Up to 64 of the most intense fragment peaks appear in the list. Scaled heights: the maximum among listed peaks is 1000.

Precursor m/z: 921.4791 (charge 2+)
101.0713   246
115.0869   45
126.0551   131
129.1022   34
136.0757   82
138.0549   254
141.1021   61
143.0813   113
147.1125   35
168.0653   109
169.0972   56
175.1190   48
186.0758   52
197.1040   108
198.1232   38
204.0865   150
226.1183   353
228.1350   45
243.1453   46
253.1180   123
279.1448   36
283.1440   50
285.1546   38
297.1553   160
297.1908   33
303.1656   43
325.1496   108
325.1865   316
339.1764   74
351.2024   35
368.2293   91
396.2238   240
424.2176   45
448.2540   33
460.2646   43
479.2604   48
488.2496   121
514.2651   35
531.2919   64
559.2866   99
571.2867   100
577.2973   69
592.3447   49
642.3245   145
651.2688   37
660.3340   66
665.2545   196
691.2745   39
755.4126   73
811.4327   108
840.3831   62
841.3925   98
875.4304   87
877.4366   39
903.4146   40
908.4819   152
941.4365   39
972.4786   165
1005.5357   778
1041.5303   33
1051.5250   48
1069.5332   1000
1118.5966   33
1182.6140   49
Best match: APQVYTIPPPK(fo)EQM(ox)AK
Match confidence: 0.75
Precursor neutral mass: 1840.944 Da
Peak identities: 1069.5332 is y9, 1005.5357 is y9-CH4SO, 325.1865 is internal PQV, 101.0713 is immonium Q, 396.2238 is b4, 972.4786 is y8, 297.1553 is b3, 908.4819 is y8-CH4SO, 488.2496 is internal PQVY, 811.4327 is y7-CH4SO, 559.2866 is b5, 368.2293 is a4, 875.4304 is y7, 136.0757 is immonium Y, 755.4126 is b7-H2O, 577.2973 is internal PPPK(fo)E, 660.3340 is b6, 531.2919 is a5, 141.1021 is a2, 169.0972 is b2, 1182.6140 is y10, 1051.5250 is y9-H2O, 877.4366 is y15-NH3^2, 279.1448 is b3-H2O, 147.1125 is y1, 351.2024 is internal PPK(fo), 129.1022 is y1-H2O, 448.2540 is internal PPPK(fo)

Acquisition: Biological source: Drosophila melanogaster. Digestion: trypsin. Instrument: Q Exactive, HCD.